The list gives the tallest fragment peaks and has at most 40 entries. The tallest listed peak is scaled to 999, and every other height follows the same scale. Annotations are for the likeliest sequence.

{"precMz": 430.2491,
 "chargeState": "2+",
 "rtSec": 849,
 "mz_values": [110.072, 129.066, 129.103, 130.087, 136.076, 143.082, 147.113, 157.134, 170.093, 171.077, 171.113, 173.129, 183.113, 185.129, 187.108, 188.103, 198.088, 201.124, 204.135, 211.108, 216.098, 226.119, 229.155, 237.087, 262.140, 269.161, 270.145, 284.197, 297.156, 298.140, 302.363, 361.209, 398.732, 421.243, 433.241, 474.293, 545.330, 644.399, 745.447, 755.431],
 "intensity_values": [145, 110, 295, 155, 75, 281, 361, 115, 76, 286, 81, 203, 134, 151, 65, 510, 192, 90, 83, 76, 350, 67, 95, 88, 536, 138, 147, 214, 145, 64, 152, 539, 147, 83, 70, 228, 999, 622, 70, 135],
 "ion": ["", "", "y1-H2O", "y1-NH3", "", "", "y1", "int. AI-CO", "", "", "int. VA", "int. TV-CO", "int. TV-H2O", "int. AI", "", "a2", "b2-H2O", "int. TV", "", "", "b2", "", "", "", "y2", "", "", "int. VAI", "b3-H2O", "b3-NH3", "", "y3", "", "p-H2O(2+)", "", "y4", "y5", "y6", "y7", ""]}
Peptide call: NTVAIVDK
How sure: confident
Formula: C37H66N10O13
Error: +3.0 ppm
Matched intensity: 73%
Bonds covered: 7 of 7
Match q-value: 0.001
Order taken from the database: none

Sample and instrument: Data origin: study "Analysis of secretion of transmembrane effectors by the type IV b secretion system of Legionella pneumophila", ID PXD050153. The sample is from Legionella pneumophila. Protein cleavage by trypsin. The spectra come from Q Exactive, and fragmentation was by HCD.